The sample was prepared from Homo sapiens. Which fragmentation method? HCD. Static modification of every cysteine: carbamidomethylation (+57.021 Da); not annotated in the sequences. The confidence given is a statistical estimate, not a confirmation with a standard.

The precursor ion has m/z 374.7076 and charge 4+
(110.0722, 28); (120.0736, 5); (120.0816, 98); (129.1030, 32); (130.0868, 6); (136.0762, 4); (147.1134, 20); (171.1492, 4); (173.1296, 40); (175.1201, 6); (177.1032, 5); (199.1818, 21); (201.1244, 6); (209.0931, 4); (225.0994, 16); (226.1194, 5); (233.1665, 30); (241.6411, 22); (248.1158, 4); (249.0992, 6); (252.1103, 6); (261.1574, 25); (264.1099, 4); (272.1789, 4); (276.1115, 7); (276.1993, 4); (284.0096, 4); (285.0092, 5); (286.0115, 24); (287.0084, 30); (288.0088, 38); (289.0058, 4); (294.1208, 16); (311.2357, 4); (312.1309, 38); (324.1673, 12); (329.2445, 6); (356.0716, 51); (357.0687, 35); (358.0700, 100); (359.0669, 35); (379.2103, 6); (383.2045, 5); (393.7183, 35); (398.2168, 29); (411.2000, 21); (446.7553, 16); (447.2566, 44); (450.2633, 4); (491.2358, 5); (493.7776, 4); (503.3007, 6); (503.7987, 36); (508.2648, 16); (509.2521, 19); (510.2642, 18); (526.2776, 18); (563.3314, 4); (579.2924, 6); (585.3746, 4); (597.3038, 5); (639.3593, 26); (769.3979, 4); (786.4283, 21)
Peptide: SSHVVSLFLQHNK
Est. probability: 99%
Other possibilities: none
Theoretical neutral mass: 1494.7943 Da
Error: +4.7 ppm
Share of listed intensity explained: 44%
Protein match: Leucine-rich repeats and immunoglobulin-like domains protein 1 (LRIG1, Q96JA1)
Observed mass: 1494.801 Da
Fragment ions: {"120.0816": "F immonium", "312.1309": "b3", "393.7183": "y6 2+", "129.1030": "y1-H2O", "398.2168": "y3", "110.0722": "H immonium", "639.3593": "y5", "261.1574": "y2", "411.2000": "b4", "786.4283": "y6", "147.1134": "y1", "509.2521": "y4-NH3", "510.2642": "b5", "526.2776": "y4", "508.2648": "y4-H2O", "294.1208": "b3-H2O", "324.1673": "SHV internal", "130.0868": "y1-NH3", "579.2924": "b6-H2O", "379.2103": "LQH internal", "383.2045": "a4", "597.3038": "b6", "450.2633": "y7 2+", "493.7776": "y8 2+", "769.3979": "y6-NH3"}